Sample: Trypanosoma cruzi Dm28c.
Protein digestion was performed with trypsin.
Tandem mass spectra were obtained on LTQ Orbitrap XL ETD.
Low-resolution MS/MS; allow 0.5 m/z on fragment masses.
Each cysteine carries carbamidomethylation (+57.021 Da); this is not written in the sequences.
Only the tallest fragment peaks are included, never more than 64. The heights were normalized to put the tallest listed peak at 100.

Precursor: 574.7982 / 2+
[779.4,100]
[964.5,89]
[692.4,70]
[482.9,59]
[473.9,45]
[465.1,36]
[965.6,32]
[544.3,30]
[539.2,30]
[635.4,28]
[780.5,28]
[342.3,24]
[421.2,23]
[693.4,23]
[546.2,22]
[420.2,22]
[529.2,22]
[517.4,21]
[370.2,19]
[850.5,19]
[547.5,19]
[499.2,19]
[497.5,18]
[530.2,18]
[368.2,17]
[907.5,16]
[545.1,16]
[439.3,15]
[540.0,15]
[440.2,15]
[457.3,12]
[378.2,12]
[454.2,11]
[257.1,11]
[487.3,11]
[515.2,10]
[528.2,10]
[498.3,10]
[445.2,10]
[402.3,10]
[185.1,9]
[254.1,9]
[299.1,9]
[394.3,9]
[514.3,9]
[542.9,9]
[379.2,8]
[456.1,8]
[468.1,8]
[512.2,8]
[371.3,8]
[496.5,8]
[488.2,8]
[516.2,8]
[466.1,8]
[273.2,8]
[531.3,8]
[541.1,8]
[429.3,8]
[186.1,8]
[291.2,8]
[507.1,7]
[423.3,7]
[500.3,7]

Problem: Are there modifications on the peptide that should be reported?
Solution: Nope.

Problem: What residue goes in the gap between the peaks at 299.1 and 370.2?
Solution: The separation is 71.1, consistent with alanine (A) at residue mass 71.0.

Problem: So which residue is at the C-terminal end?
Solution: K, lysine.

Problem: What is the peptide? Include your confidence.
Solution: ALGGASGGLSSGSK (confidence 99%)

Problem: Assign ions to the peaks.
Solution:
y9	779.4
y12	964.5
y8	692.4
y12^2	482.9
y12-H2O^2	473.9
y5	465.1
y12 13C	965.6
y13^2	539.2
y7	635.4
y9 13C	780.5
a5	342.3
y8 13C	693.4
b5	370.2
y10	850.5
y11	907.5
b6-H2O	439.3
b6	457.3
y4	378.2
b2	185.1
b4	299.1
b7	514.3
y5 13C	466.1
y3-H2O	273.2
a6	429.3
y3	291.2

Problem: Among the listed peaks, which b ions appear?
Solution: b2, b4, b5, b6 and b7.

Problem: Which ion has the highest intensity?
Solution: The peak at m/z 779.4 is y9: the last 9 residues (SGGLSSGSK), charge 1+.

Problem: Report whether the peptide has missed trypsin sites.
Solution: Missed sites: 0.

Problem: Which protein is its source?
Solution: 2-amino-3-ketobutyrate coenzyme A ligase, mitochondrial (TCDM_09537, V5BEA8), residues 252 to 265.